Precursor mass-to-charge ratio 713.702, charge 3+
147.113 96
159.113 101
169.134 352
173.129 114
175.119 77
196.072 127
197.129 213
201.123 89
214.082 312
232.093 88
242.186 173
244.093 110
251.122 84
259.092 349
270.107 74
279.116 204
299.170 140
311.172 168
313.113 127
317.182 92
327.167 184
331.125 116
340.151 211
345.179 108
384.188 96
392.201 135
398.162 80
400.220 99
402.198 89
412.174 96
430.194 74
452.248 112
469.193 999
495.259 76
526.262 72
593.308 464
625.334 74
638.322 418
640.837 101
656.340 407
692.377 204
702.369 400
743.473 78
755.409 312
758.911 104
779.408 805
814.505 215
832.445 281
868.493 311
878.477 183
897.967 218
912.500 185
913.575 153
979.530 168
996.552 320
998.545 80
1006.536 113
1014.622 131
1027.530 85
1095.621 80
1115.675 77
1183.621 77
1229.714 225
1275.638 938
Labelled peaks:
175.119	y1
593.308	y5
692.377	y6
779.408	y7
878.477	y8
1006.536	y9
1275.638	y12
638.322	y12(2+)
702.369	y13(2+)
758.911	y14(2+)
832.445	y15(2+)
897.967	y16(2+)
232.093	b3
345.179	b4
495.259	y9-NH3(2+)
214.082	b3-H2O
327.167	b4-H2O
317.182	a4
270.107	int. PGD
392.201	int. LMF
398.162	int. PGDQ
Plausible peptides:
  GSSLMFLKPGDQVSVSMLSR, 99%
Modifications: none
Formula: C92H155N25O29S2
Calculated monoisotopic mass: 2138.0864 Da
Explained intensity: 42%
From protein: serine-type D-Ala-D-Ala carboxypeptidase (dacA, A0A6L9JNS6)
Position in protein: 114-133
Organism: Photorhabdus laumondii
Measured neutral mass: 2138.084 Da
Order taken from the database: G1-S3, P9-D11, S16-S19
Probably co-isolated: AGDSVQLVGFGTFK/2 at m/z 713.37, with y1 147.113, b3 244.093, b4 331.125, b5 430.194, y4 452.248, y6 656.340, y7 755.409, y8 868.493, y9 996.552, y10 1095.621

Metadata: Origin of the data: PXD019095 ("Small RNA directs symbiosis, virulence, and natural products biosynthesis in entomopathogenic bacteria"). Material from Photorhabdus laumondii was analysed. Cell pellets lysed in deoxycholate buffer, reduced with TCEP, alkylated with chloroacetamide, trypsin digested, desalted on C18 spin columns; nanoLC C18 30 min gradient on Q Exactive Plus, label-free quantification. The protease used was trypsin.